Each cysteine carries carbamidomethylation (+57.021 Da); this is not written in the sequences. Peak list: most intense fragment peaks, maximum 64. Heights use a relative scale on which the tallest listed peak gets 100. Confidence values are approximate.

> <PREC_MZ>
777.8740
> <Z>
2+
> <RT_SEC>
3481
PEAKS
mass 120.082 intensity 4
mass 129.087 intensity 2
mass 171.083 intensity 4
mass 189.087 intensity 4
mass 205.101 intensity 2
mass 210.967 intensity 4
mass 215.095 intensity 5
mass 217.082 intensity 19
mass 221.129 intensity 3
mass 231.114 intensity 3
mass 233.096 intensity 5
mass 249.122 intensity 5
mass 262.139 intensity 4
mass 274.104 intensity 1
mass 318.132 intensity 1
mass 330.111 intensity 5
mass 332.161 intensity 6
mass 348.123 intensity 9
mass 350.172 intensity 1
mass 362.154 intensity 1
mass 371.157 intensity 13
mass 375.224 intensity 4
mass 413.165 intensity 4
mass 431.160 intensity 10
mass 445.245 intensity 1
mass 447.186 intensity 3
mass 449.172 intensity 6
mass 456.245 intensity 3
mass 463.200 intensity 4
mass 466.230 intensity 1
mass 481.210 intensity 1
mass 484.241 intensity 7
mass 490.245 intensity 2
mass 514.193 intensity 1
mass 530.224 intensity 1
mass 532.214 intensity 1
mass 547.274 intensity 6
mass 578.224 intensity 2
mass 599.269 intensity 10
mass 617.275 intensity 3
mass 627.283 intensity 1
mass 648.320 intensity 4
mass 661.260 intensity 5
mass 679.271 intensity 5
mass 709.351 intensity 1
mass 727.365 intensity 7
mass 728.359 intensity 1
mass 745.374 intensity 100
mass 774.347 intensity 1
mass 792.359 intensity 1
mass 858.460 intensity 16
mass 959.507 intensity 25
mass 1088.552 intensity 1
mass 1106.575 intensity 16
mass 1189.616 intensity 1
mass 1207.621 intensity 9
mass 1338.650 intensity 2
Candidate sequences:
1. TDMTFTIPTGDIDK | 0.99
Formula: C67H107N15O25S
Theoretical neutral mass: 1553.7283 Da
Matched intensity: 85%
Bond coverage: 10 of 13
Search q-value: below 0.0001
Source protein: Aspartokinase (BruAb1_1850, Q57B20)
Position in protein: 322-335
Neutral mass: 1553.733 Da
Order not fixed by the main ion series: T1-D2, G10-D11, D13-K14
Fragment annotation: 120.082 is immonium F | 189.087 is a2 | 205.101 is int. MT-CO | 217.082 is b2 | 221.129 is int. TF-CO | 231.114 is int. TF-H2O | 233.096 is int. MT | 249.122 is int. TF | 262.139 is y2 | 274.104 is int. TGD | 330.111 is b3-H2O | 332.161 is int. TFT-H2O | 348.123 is b3 | 350.172 is int. TFT | 371.157 is int. PTGD | 375.224 is y3 | 431.160 is b4-H2O | 449.172 is b4 | 481.210 is int. MTFT | 484.241 is int. PTGDI | 547.274 is y5 | 578.224 is b5-H2O | 599.269 is int. PTGDID | 648.320 is y6 | 679.271 is b6-H2O | 727.365 is y7-H2O | 745.374 is y7 | 792.359 is b7-H2O | 858.460 is y8 | 959.507 is y9 | 1106.575 is y10 | 1189.616 is y11-H2O | 1207.621 is y11

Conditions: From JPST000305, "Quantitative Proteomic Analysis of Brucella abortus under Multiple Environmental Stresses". The sample comes from Brucella abortus. Experimental condition: strain: 104-M; material: cells. Protease used: trypsin. For these measurements the instrument was Q Exactive.